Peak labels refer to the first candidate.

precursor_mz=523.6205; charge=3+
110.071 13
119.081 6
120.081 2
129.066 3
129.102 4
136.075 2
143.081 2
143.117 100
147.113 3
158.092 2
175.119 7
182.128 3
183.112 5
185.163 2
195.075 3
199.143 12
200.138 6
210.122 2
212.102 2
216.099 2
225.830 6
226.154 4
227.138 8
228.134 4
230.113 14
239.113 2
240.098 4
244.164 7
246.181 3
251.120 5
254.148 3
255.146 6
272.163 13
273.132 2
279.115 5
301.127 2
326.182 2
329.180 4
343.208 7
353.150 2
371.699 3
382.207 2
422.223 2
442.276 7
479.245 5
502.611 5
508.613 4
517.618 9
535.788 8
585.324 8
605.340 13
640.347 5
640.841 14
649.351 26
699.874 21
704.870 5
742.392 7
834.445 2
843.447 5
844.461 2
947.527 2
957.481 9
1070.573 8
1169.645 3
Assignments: 175.119 (y1 +R) | 343.208 (y3 +AP) | 442.276 (y4 +V) | 605.340 (y5 +Y) | 742.392 (y6 +H) | 371.699 (y6^2) | 843.447 (y7 +T) | 422.223 (y7^2) | 957.481 (y8 +N) | 479.245 (y8^2) | 1070.573 (y9 +L) | 535.788 (y9^2) | 1169.645 (y10 +V) | 585.324 (y10^2) | 699.874 (y12^2 +TQ) | 272.163 (b2 +[+57.0215]-LT) | 649.351 (b11^2) | 158.092 (y1-17) | 255.146 (y2-17) | 326.182 (y3-17) | 254.148 (b2-18) | 382.207 (b3-18) | 640.347 (b11-18^2) | 640.841 (b11-17^2) | 143.117 (a1) | 244.164 (a2) | 517.618 (parent-18^3) | 200.138 (int. QV-28) | 212.102 (int. TQ-18) | 216.099 (int. NT) | 228.134 (int. QV) | 230.113 (int. TQ) | 239.113 (int. TH) | 273.132 (int. HY-28) | 301.127 (int. HY) | 329.180 (int. TQV) | 110.071 (imm(H)) | 136.075 (imm(Y))
Call: [+57.0215]-LTQVLNTHYVAPR 0.80 or something unlisted 0.20
Precursor neutral mass: 1567.840 Da

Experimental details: This sample is of Homo sapiens origin. The sample: strain: Expi293F; material: purified recombinant PBAF complex bound to acetylated nucleosome; treatment: DSS cross-linking with ADP-BeF3. Protease used: trypsin. Acquisition details: instrument Q Exactive, fragmentation HCD.